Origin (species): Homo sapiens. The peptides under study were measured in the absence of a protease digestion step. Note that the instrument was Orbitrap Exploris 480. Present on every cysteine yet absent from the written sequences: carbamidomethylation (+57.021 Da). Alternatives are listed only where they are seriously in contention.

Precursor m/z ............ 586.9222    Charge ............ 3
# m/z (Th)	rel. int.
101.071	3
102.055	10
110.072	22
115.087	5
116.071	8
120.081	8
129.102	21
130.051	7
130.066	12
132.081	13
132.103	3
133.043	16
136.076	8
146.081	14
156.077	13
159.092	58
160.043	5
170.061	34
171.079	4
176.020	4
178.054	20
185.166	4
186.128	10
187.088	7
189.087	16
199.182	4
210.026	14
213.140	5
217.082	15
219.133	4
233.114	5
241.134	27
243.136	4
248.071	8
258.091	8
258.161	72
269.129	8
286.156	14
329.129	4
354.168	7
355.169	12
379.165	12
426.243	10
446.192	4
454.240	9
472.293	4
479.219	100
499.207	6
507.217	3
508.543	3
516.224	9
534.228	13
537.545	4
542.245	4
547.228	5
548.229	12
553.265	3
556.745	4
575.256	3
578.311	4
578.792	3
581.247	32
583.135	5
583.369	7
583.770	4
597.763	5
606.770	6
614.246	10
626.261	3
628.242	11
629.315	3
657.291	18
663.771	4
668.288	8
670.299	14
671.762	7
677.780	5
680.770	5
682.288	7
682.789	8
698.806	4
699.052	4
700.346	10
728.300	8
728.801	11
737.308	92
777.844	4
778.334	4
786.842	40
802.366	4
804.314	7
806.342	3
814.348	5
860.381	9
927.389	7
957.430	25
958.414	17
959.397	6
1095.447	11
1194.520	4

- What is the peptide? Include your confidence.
  1) WVCTERPCPGHCSL	0.99

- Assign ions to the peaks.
  102.055 = imm(E); 110.072 = imm(H); 132.103 = y1; 133.043 = imm(C(cam)); 159.092 = imm(W); 219.133 = y2; 258.161 = a2; 286.156 = b2; 379.165 = y3; 446.192 = b3; 516.224 = y4; 542.245 = y9^2; 547.228 = b4; 581.247 = parent-NH3^3; 597.763 = y10-H2O^2; 606.770 = y10^2; 657.291 = y11^2; 670.299 = y6; 682.288 = b11-NH3^2; 682.789 = b11-NH3^2 13C; 728.300 = y12-H2O^2; 728.801 = y12-NH3^2; 737.308 = y12^2; 777.844 = y13-H2O^2; 778.334 = y13-NH3^2; 786.842 = y13^2; 927.389 = y8; 1194.520 = y10-H2O

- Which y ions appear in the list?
  y1, y2, y3, y4, y6, y8, y9, y10, y11, y12 and y13.

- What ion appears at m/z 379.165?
  The ion y3 gives the peak at m/z 379.165; it corresponds to the last 3 residues (CSL), charge 1+.